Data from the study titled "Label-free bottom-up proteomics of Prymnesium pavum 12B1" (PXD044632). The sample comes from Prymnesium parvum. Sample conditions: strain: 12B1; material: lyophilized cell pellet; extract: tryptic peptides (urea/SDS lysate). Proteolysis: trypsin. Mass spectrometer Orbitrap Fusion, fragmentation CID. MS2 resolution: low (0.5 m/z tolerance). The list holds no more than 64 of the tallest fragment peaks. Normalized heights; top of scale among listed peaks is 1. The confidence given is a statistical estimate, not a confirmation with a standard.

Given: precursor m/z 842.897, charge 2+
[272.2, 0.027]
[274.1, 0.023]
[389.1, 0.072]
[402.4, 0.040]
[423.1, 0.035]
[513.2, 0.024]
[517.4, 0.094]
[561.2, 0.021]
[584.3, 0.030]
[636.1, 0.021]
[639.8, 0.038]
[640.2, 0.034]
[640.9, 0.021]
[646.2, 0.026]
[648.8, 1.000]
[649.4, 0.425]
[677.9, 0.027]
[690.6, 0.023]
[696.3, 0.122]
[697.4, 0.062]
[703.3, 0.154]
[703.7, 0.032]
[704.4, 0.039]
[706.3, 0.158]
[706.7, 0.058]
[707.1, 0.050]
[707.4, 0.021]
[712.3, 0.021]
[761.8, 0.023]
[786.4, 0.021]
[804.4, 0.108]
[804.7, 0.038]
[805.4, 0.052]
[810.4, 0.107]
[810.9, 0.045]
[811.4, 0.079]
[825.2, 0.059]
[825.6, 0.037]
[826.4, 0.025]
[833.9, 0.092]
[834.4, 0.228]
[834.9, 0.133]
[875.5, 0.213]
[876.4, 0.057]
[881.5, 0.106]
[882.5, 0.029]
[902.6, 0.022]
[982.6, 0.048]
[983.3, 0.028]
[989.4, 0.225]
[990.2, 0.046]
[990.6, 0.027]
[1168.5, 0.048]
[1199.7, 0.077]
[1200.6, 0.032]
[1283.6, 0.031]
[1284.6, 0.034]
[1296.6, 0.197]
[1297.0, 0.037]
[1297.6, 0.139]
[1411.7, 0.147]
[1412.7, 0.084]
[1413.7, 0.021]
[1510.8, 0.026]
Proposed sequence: LC(+57.02)DPPLNATGEDQVR
Estimated probability: 99%
Also possible: none
PTMs: carbamidomethylation on C2
Chemical formula: C69H113N21O26S
Share of listed intensity explained: 63%
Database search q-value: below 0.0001
From protein: Uncharacterized protein (AB1Y20_000979, A0AB34KA42)
Position in protein: 91-105
Species: Prymnesium parvum
Measured neutral mass: 1683.779 Da
Order not fixed by the main ion series: L1-C2, P5-L6, Q13-V14
Fragment matches: {"y3 +QVR": 402.4, "y4 +D": 517.4, "y5 +E": 646.2, "y6 +G": 703.3, "y7 +T": 804.4, "y8 +A": 875.5, "y9 +N": 989.4, "y11 +PL": 1199.7, "y12 +P": 1296.6, "y12^2+": 648.8, "y13 +D": 1411.7, "y13^2+": 706.3, "b2 +LC(+57.02)": 274.1, "b3 +D": 389.1, "b6 +PPL": 696.3, "b7 +N": 810.4, "b8 +A": 881.5, "b9 +T": 982.6, "b11 +GE": 1168.5, "b12 +D": 1283.6, "b14 +QV": 1510.8, "precursor-H2O^2+": 833.9, "b6 isotope": 697.4, "y8 isotope": 876.4, "b8 isotope": 882.5, "y9 isotope": 990.2, "y11 isotope": 1200.6, "y13 isotope": 1412.7}